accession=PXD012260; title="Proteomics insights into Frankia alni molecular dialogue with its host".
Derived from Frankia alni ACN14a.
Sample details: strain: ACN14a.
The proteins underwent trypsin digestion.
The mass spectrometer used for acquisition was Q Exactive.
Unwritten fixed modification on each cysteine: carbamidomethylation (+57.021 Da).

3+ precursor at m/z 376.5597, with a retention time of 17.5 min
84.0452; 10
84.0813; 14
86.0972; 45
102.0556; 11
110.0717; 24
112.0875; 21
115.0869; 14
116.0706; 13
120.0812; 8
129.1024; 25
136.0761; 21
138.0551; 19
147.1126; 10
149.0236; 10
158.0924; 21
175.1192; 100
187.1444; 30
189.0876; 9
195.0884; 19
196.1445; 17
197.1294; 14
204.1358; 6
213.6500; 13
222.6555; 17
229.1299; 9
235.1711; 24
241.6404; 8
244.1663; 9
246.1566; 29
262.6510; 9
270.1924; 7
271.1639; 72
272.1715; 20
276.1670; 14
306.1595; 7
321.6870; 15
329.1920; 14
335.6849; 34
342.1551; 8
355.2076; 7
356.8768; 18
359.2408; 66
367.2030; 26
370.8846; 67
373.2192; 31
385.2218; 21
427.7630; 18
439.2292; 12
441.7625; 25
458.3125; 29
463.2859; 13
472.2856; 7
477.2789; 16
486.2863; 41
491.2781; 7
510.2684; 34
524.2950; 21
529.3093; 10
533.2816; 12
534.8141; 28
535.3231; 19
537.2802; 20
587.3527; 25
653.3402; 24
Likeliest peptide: RLRDEVLAR
Assignment confidence: secure, 99%
Competing matches: none found
Mods: none; Formula: C47H86N18O14; Monoisotopic mass: 1126.6571 Da; Precursor mass error: +0.2 ppm; Intensity explained: 52%; Bond coverage: 8 of 8; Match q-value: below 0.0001; Source protein: Phosphohexose mutases (manB, Q0RR89); Position in protein: 437-445; Species: Frankia alni
Ions assigned: 84.0452 [imm. E-H2O], 86.0972 [imm. L/I], 102.0556 [imm. E], 112.0875 [imm. R-NH3], 158.0924 [y1-NH3], 175.1192 [y1], 213.6500 [b3++], 229.1299 [y2-NH3], 246.1566 [y2], 262.6510 [b4-NH3++], 270.1924 [b2], 271.1639 [b4++], 335.6849 [b5++], 359.2408 [y3], 370.8846 [parent-NH3+++], 385.2218 [b6++], 441.7625 [b7++], 458.3125 [y4], 477.2789 [b8++], 486.2863 [y8++], 524.2950 [b4-NH3], 587.3527 [y5], 653.3402 [b5-NH3]
Likely interfering peptide: GHFATSGVTPR, charge 3, m/z 377.20; its peaks: 195.0884 [b2], 272.1715 [y2], 342.1551 [b3], 373.2192 [y3], 472.2856 [y4], 529.3093 [y5]